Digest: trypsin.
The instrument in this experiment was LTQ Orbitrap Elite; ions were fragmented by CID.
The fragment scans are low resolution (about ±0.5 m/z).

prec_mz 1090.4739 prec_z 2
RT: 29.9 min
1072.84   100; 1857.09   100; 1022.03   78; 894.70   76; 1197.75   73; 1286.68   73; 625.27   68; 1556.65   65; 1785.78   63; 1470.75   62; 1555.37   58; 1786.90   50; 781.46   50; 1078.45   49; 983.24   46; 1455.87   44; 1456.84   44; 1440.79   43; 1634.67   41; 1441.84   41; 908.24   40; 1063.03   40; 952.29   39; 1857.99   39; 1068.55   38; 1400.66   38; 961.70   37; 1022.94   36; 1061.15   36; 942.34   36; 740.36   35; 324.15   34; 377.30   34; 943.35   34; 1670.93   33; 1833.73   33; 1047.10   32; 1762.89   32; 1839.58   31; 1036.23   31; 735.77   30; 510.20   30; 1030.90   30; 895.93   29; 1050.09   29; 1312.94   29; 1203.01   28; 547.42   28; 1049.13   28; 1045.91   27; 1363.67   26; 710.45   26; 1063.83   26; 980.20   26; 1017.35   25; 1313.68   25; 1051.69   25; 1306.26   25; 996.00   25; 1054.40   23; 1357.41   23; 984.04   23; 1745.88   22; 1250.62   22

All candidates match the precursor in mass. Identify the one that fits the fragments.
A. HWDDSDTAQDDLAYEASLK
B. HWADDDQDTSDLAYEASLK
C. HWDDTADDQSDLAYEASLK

HWADDDQDTSDLAYEASLK, candidate B. Matched ions (b and y): 13 for A, 23 for B and 13 for C.

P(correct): 0.99
Peak annotations: 324.15 b(2) | 377.30 b(3)-H2O | 510.20 b(4) | 547.42 y(5) | 625.27 b(5) | 710.45 y(6) | 740.36 b(6) | 781.46 y(7) | 894.70 y(8) | 983.24 b(8) | 1022.03 y(18) 2+ | 1197.75 y(11) | 1286.68 b(11) | 1312.94 y(12) | 1440.79 y(13) | 1441.84 y(13) isotope | 1470.75 b(13) | 1670.93 y(15) | 1745.88 b(15)-NH3 | 1762.89 b(15) | 1785.78 y(16) | 1786.90 y(16) isotope | 1833.73 b(16) | 1857.09 y(17) | 1857.99 y(17) isotope